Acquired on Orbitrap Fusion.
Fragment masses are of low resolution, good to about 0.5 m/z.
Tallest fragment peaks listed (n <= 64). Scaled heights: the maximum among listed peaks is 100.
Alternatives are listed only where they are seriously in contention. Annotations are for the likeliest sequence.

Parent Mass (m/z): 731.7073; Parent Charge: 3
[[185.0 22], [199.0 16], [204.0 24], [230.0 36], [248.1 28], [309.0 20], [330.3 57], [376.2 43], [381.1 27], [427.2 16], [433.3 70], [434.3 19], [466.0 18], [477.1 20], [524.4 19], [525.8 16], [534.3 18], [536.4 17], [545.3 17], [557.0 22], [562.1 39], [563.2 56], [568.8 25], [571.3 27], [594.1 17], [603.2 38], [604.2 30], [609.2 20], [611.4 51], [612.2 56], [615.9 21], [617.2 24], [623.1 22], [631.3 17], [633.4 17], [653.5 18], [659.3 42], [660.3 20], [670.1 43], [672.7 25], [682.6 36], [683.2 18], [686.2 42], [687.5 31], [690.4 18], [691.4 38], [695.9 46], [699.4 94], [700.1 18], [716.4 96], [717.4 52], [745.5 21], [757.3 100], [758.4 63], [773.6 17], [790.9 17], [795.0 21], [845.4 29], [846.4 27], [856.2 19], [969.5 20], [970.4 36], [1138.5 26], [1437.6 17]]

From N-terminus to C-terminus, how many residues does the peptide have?
Residues: 16.

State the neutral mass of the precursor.
Applying (m/z − 1.00728) × 3 yields 2192.100 Da.

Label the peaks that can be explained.
m/z 757.3: b5
m/z 716.4: y5
m/z 699.4: p-H3PO4 3+
m/z 433.3: y2
m/z 758.4: b5 isotope
m/z 330.3: y4 2+
m/z 563.2: y8 2+
m/z 717.4: y5 isotope
m/z 376.2: y1
m/z 670.1: y10 2+ or y11-H3PO4 2+
m/z 686.2: b4
m/z 659.3: y4
m/z 562.1: y3
m/z 845.4: y6
m/z 745.5: y12-H2O 2+
m/z 609.2: b9-H2O 2+
m/z 660.3: y4 isotope
m/z 969.5: b7
m/z 434.3: y2 isotope
m/z 690.4: b11-H3PO4 2+
m/z 545.3: y3-NH3
m/z 525.8: b8-H2O 2+

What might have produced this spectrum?
1. [TMT6plex]-VDIEAPDVS[Phospho]LEGPEGK[TMT6plex] (0.99)